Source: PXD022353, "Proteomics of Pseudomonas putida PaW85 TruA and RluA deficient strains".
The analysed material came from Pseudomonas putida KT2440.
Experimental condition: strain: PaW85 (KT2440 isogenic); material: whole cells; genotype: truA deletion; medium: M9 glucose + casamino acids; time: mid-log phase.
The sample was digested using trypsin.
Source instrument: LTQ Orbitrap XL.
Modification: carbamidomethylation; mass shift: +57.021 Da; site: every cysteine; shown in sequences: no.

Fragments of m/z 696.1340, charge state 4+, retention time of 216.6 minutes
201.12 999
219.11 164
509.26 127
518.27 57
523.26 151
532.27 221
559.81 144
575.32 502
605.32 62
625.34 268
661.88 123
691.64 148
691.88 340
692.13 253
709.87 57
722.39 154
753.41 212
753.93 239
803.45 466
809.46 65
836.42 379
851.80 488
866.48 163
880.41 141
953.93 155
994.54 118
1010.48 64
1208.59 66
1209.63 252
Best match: EVGAAIDRNHLVALLSQQLQHELAR, probable
Calculated mass: 2780.5046 Da
Mass error: +0.8 ppm
Backbone bonds with an ion: 9 of 24
Protein match: Bifunctional ligase/repressor BirA (birA, Q88QQ1)
Protein positions: 225-249
Species: Pseudomonas putida
Measured neutral mass: 2780.507 Da
Residues whose order the peaks leave open: E1-V2, G3-H10, A13-L15, S16-Q17, H21-R25
Peak labels: 201.12 = a2, 523.26 = b10-18^2+, 532.27 = b10^2+, 605.32 = y10^2+, 625.34 = y5, 691.64 = prec-18^4+, 691.88 = prec-17^4+, 692.13 = prec-17^4+ 13C, 753.41 = y6, 753.93 = y13^2+, 803.45 = y14^2+, 851.80 = y23^3+, 866.48 = y7, 994.54 = y8, 1209.63 = y10